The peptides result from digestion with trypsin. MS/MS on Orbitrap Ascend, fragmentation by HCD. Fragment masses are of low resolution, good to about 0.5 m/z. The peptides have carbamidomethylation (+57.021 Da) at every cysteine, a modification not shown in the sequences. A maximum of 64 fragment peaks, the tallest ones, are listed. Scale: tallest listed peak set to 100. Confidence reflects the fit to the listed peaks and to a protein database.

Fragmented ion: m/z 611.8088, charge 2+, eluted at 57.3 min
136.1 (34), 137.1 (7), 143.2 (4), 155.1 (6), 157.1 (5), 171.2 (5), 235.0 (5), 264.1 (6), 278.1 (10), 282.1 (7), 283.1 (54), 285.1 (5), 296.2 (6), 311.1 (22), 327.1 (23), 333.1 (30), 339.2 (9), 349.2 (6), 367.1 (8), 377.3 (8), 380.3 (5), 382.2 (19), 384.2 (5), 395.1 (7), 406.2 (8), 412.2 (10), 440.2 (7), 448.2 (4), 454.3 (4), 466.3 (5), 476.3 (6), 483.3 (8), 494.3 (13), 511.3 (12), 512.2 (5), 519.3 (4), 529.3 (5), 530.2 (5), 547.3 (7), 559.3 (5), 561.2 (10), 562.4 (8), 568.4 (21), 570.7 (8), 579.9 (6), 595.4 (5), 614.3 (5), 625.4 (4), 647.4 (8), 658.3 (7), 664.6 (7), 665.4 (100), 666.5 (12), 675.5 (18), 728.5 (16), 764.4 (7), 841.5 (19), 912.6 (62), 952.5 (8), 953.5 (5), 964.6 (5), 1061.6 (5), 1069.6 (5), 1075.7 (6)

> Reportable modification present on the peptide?
Yes, a heavy SILAC label on R10.

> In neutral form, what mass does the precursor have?
Applying (m/z − 1.00728) × 2 yields 1221.603 Da.

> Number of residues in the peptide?
It contains 10 residues.

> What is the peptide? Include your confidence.
FYALDPSFPR[Label:13C(6)15N(4)]
Match probability: 99%

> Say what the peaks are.
136.1 [imm. Y] | 282.1 [y2] | 283.1 [a2] | 311.1 [b2] | 382.2 [b3] | 595.4 [y5-H2O] | 728.5 [y6] | 841.5 [y7] | 912.6 [y8] | 1075.7 [y9]

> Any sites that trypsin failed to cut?
Count: 0.

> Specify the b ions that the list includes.
b2 and b3.

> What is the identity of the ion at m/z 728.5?
That's y6 at m/z 728.5, in other words the last 6 residues (DPSFPR), charge 1+.

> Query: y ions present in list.
y2, y6, y7, y8 and y9.